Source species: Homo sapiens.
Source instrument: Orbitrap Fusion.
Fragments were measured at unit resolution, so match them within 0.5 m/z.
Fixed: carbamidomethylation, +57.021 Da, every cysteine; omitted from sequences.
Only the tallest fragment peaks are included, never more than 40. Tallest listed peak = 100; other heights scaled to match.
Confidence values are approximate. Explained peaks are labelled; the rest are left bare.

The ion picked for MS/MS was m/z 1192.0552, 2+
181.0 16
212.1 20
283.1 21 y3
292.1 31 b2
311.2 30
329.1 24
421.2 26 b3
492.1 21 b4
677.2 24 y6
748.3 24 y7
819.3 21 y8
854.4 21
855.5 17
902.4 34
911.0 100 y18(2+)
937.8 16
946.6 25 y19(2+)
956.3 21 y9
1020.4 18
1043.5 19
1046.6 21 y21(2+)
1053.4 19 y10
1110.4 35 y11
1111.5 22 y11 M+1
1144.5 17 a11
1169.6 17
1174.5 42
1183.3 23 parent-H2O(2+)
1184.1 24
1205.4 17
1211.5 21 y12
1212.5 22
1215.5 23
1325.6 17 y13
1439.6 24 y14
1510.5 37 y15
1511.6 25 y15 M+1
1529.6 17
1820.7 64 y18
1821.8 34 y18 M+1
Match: YQEAAPNVANNTGPHAASCFGAK[+8.0142] (99%)
Molecular formula: C95[13C]6H151N29[15N]2O34S
Neutral mass: 2382.096 Da